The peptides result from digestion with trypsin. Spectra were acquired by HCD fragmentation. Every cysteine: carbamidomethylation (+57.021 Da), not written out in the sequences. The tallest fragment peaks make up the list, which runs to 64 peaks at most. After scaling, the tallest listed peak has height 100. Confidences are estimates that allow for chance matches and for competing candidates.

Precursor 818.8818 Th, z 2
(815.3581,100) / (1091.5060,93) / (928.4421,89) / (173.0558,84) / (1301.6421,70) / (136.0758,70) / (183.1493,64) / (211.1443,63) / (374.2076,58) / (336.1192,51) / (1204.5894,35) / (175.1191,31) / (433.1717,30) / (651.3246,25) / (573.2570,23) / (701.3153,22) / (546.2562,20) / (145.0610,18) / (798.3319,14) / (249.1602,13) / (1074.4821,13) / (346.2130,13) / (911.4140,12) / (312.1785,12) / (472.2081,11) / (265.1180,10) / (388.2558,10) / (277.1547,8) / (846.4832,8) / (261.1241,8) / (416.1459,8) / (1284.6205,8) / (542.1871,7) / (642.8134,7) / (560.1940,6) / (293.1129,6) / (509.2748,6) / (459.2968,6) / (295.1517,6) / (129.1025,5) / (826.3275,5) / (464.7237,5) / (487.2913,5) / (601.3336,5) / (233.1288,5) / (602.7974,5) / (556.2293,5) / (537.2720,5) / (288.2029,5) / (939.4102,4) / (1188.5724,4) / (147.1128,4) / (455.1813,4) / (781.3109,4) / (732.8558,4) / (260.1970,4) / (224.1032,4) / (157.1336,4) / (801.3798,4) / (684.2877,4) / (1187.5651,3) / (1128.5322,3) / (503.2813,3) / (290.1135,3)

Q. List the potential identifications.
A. [Carbamyl]-EYPLYINQTCHR - secure, 99%

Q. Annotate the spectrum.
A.
175.1191 → y1
312.1785 → y2
472.2081 → y3
573.2570 → y4
701.3153 → y5
815.3581 → y6
928.4421 → y7
464.7237 → y7(2+)
1091.5060 → y8
1204.5894 → y9
602.7974 → y9(2+)
1301.6421 → y10
651.3246 → y10(2+)
732.8558 → y11(2+)
173.0558 → b1
336.1192 → b2
433.1717 → b3
546.2562 → b4
295.1517 → y2-NH3
455.1813 → y3-NH3
556.2293 → y4-NH3
684.2877 → y5-NH3
798.3319 → y6-NH3
911.4140 → y7-NH3
1074.4821 → y8-NH3
1187.5651 → y9-NH3
1284.6205 → y10-NH3
642.8134 → y10-NH3(2+)
145.0610 → a1
183.1493 → int(PL-CO)
211.1443 → int(PL)
233.1288 → int(YP-CO)
249.1602 → int(LY-CO)
261.1241 → int(YP)
277.1547 → int(LY)
374.2076 → int(YPL)
487.2913 → int(PLYI)
537.2720 → int(YPLY)
601.3336 → int(PLYIN)
136.0758 → Imm-Y
1188.5724 → y9-NH3 13C